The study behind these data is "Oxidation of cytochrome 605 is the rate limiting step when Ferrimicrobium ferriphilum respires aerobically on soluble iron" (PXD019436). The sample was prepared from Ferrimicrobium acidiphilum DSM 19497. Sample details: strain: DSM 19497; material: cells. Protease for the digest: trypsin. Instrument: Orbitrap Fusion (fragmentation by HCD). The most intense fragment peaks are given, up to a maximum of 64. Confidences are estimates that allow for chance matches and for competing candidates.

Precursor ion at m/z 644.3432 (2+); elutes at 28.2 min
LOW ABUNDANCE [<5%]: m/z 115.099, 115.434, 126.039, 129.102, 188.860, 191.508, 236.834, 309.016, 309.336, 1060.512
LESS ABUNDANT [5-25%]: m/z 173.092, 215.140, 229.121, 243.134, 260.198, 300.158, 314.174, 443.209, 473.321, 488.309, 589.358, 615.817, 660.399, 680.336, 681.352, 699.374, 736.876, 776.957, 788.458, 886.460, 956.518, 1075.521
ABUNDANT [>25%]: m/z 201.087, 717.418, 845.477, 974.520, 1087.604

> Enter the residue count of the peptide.
Residues: 13.

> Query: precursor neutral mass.
The expression (m/z − 1.00728) × 2 evaluates to 1286.672 Da.

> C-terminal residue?
K = lysine.

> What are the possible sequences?
AQ(deam)LEGAGATVELK
Estimated probability: 98%

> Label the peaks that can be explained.
129.102 y_1-H2O
173.092 a_2
201.087 b_2
215.140 internal Q(deam)L-CO
229.121 internal VE
243.134 internal Q(deam)L
260.198 y_2
300.158 internal LEG
314.174 b_3
443.209 b_4
488.309 y_4
589.358 y_5
660.399 y_6
717.418 y_7
788.458 y_8
845.477 y_9
956.518 y_10-H2O
974.520 y_10
1087.604 y_11

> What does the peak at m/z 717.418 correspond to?
The peak at m/z 717.418 is the ion y_7, which here means the last 7 residues (GATVELK), charge 1+.

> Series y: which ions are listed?
y2, y4, y5, y6, y7, y8, y9, y10 and y11.